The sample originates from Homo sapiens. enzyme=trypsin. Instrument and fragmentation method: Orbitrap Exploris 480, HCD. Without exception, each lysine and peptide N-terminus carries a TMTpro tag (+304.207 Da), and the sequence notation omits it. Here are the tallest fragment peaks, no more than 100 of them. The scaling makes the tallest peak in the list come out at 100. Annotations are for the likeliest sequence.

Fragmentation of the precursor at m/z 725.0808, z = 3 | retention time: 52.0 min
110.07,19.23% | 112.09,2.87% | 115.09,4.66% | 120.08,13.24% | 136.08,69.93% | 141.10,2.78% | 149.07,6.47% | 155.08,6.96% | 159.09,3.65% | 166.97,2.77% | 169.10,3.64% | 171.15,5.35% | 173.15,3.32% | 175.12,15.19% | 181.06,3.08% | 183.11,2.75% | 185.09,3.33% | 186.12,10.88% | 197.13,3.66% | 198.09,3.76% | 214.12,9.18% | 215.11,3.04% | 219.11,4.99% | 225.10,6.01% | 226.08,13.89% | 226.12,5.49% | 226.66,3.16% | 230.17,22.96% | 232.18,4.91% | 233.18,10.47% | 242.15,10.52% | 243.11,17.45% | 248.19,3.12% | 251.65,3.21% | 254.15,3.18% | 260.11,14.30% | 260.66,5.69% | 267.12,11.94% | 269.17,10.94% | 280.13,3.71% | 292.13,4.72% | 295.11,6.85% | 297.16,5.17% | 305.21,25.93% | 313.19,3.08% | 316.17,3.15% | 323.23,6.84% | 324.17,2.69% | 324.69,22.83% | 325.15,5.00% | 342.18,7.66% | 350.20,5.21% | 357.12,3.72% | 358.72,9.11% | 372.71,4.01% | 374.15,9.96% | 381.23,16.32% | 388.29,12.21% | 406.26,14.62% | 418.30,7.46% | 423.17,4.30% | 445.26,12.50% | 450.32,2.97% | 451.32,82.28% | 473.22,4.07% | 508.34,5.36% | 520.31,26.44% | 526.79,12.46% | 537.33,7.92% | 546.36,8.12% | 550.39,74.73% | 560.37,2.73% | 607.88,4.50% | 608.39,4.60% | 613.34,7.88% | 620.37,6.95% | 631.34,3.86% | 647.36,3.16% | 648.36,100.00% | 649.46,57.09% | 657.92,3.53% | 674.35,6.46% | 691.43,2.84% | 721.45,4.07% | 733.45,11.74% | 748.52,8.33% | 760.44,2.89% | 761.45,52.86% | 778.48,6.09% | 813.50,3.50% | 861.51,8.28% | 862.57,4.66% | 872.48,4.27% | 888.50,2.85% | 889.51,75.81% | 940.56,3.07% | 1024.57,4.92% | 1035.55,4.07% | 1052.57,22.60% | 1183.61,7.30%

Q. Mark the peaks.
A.
451.32  y1
550.39  y2
649.46  y3
748.52  y4
862.57  y5
406.26  b1
520.31  b2
648.36  b3
761.45  b4
889.51  b5
1052.57  b6
1183.61  b7
631.34  b3-17
872.48  b5-17
1035.55  b6-17
620.37  a3
733.45  a4
861.51  a5
1024.57  a6
186.12  NV-28 internal
214.12  NV internal
215.11  NQ-28 internal
242.15  QL internal
243.11  NQ internal
260.11  MQ internal
267.12  YM-28 internal
292.13  QY internal
295.11  YM internal
313.19  NVV internal
342.18  QNV internal
374.15  MQN internal
423.17  QYM internal
473.22  MQNV internal
136.08  immonium Y
305.21  whole tag

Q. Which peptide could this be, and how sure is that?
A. TNQLQYMQNVVVK
Match confidence: high

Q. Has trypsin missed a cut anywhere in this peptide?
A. Missed cleavages: none.

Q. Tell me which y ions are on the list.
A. y1, y2, y3, y4 and y5.